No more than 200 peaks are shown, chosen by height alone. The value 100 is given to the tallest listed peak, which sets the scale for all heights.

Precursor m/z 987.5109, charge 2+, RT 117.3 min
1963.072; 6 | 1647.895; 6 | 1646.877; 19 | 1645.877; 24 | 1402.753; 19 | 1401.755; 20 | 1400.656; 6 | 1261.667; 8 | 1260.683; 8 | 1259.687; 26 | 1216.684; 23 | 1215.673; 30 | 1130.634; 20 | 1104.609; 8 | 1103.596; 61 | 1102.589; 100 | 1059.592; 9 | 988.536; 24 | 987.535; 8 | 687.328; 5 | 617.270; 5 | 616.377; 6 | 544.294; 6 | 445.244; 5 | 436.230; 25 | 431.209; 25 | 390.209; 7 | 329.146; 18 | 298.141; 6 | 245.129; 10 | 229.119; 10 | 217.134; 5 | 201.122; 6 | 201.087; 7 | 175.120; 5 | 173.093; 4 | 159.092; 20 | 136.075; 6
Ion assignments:
- y1 +R, 175.120
- y4 +GFG, 436.230
- y10, 1102.589
- y11 +L, 1215.673
- y12 +W, 1401.755
- y14 +PF, 1645.877
- b2 +AE, 201.087
- b3 +Q, 329.146
- a2, 173.093
- LD-CO internal, 201.122
- PF-CO internal, 217.134
- LD internal, 229.119
- PF internal, 245.129
- PFW internal, 431.209
- PFWL internal, 544.294
- W immonium, 159.092
- y10 isotope, 1103.596
- y11 isotope, 1216.684
- y12 isotope, 1402.753
- y14 isotope, 1646.877
Proposed peptides:
* AEQPFWLPELVLDGFGR	0.90
Calculated mass: 1973.0047 Da; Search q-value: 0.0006; Protein's organism: Paracoccus denitrificans; Stretches of unproven order: A1-E2, P4-F5, P8-D13, G14-G16

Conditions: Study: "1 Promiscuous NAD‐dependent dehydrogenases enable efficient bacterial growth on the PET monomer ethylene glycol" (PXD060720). The sample was taken from Paracoccus denitrificans SD1. The protease here was trypsin. Acquisition details: instrument Orbitrap Exploris 480, fragmentation HCD.